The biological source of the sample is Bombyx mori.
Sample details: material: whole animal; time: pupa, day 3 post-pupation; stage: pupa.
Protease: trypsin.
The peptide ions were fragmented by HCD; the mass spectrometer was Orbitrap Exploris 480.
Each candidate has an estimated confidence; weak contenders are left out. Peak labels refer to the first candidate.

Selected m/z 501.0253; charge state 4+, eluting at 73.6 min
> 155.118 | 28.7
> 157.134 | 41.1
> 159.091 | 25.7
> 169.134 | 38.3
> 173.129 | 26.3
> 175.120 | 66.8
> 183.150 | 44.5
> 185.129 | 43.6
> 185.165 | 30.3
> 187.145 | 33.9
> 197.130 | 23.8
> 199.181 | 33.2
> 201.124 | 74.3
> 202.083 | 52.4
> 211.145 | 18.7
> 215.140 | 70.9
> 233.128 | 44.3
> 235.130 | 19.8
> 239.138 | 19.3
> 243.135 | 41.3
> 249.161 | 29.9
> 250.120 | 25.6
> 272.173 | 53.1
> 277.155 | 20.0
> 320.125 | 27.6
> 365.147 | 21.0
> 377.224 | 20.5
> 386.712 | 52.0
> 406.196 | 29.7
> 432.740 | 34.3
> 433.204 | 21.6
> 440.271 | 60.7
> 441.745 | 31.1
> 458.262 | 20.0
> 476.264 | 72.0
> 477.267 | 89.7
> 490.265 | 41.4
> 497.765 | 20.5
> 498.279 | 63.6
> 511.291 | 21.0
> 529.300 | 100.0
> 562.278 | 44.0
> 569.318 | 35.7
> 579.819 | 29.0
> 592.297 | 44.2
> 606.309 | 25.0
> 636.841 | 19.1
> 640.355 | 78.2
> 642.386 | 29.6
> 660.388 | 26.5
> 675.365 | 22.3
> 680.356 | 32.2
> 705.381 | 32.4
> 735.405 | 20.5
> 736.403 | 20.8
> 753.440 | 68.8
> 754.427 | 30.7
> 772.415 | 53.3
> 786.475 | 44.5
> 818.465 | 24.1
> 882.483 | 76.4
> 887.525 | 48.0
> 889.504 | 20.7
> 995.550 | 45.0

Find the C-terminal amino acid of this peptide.
Lysine [K].

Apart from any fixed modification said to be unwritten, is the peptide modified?
Negative.

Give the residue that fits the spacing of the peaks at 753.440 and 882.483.
Subtraction gives 129.043, which matches the residue mass of glutamate (E) (129.043).

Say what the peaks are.
440.271,y3 +HRK
569.318,y4 +E
640.355,y5 +A
753.440,y6 +L
377.224,y6++
882.483,y7 +E
441.745,y7++
579.819,y9++ +YL
636.841,y10++ +N
680.356,y11++ +S
772.415,y13++ +AL
458.262,b4
529.300,b5 +A
642.386,b6 +L
432.740,y7-H2O++
211.145,b2-NH3
511.291,b5-H2O
365.147,int SNY
406.196,int YLE

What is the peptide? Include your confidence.
* KVETALSNYLELAEHRK | 0.99